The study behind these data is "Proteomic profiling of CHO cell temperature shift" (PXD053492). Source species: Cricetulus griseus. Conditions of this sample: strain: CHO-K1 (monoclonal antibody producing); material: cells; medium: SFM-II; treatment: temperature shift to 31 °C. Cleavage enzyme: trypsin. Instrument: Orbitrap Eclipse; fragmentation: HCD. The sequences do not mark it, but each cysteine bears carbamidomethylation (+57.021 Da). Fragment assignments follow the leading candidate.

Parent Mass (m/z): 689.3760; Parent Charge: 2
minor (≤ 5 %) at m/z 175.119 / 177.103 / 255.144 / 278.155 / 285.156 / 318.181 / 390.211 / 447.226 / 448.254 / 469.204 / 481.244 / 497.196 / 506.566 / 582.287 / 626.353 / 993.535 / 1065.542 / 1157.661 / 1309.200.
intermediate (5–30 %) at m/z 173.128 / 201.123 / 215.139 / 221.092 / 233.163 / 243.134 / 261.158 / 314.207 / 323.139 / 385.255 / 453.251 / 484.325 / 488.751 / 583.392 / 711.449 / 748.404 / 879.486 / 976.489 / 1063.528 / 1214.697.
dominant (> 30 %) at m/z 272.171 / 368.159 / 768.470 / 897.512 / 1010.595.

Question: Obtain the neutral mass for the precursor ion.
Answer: In daltons, 1376.737, from (m/z − 1.00728) × 2.

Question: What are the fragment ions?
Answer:
* 175.119 = y(1) +R
* 272.171 = y(2) +P
* 385.255 = y(3) +I
* 484.325 = y(4) +V
* 583.392 = y(5) +V
* 711.449 = y(6) +Q
* 768.470 = y(7) +G
* 897.512 = y(8) +E
* 1010.595 = y(9) +I
* 1157.661 = y(10) +F
* 1214.697 = y(11) +G
* 221.092 = b(2) +YG
* 368.159 = b(3) +F
* 481.244 = b(4) +I
* 255.144 = y(2)-NH3
* 453.251 = a(4)
* 215.139 = IE-CO internal
* 233.163 = FI-CO internal
* 243.134 = IE internal
* 261.158 = FI internal
* 285.156 = GQV internal
* 318.181 = GFI internal
* 447.226 = GFIE internal

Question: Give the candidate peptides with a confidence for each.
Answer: YGFIEGQVVIPR (confidence 99%)

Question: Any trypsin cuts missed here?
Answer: There are none.